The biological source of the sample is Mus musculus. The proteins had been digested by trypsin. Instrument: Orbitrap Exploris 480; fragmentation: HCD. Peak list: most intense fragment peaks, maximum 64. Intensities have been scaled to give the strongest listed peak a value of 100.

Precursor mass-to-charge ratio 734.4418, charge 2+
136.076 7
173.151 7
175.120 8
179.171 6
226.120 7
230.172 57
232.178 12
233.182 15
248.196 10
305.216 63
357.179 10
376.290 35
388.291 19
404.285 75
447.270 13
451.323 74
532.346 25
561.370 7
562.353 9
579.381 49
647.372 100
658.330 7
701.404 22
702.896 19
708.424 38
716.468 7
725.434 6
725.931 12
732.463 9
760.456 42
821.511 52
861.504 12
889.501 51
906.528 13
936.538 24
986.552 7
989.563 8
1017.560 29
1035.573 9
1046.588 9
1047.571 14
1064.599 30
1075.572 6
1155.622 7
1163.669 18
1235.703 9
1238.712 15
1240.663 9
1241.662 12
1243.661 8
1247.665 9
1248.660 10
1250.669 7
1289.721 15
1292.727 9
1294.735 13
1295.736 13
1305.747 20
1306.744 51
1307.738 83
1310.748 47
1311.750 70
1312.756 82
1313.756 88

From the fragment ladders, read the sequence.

The precursor at m/z 734.4418, charge 2+, has a neutral mass of 1466.869 Da.

We read the y series from the C-terminus, starting from water plus a proton (19.018):
y1 451.323: +432.305 = K(+304.21)
y2 579.381: +128.058 = Q
y3 708.424: +129.043 = E
y4 821.511: +113.087 = L/I
y5 936.538: +115.027 = D
y6 1064.599: +128.061 = Q
Between the last y ion and the whole peptide (MH+): 403.28 = V with the terminal +304.21

For the b series, read from the N-terminus and start from a proton (1.007):
b1 404.285: +403.278 = V with the terminal +304.21
b2 532.346: +128.061 = Q
b3 647.372: +115.026 = D
b4 760.456: +113.084 = L/I
b5 889.501: +129.045 = E
b6 1017.560: +128.059 = Q
Whole peptide (MH+, less water) minus the last b ion: 432.31 = K(+304.21)

Peptide matched to the spectrum: (+304.21)-VQDLEQK(+304.21), computed mass 1466.859 Da. The masses do not tell L from I, so that choice is not read from the ladders.

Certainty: 99%
Ions assigned:
305.216 → intact tag
357.179 → internal QDL
376.290 → a(1)
404.285 → b(1)
451.323 → y(1)
532.346 → b(2)
561.370 → y(2)-H2O
562.353 → y(2)-NH3
579.381 → y(2)
647.372 → b(3)
708.424 → y(3)
725.434 → precursor-H2O²⁺
725.931 → precursor-NH3²⁺
732.463 → a(4)
760.456 → b(4)
821.511 → y(4)
861.504 → a(5)
889.501 → b(5)
936.538 → y(5)
989.563 → a(6)
1017.560 → b(6)
1046.588 → y(6)-H2O
1047.571 → y(6)-NH3
1064.599 → y(6)